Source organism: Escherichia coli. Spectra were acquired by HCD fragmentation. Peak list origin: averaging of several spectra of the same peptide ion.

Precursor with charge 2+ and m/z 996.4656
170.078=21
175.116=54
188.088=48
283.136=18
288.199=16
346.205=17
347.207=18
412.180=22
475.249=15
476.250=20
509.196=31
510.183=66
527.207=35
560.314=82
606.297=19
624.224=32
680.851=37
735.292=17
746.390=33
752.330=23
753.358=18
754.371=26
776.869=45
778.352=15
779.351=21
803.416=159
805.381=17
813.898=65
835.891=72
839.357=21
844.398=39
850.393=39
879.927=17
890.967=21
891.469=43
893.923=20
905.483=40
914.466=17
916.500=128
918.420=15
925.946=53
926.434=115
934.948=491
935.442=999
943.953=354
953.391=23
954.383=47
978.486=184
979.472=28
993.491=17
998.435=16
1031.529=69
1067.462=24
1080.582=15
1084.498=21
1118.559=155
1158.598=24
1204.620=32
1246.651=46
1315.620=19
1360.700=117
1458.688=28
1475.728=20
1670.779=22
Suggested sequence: (+57.02)-QAMEDNKSDIGWGSQIR, low, 50%; else QAM(+57.02)EDNKSDIGWGSQIR, low, 40%
Organism: Escherichia coli
Fragment annotation for the leading candidate:
803.42 → y7+
1118.56 → y10+
916.50 → y8+
1360.70 → y12+
560.31 → y5+
1031.53 → y9+
175.12 → y1+
1246.65 → y11+
680.85 → y12++
746.39 → y6+
1458.69 → y13-NH3+
1475.73 → y13+
288.20 → y2+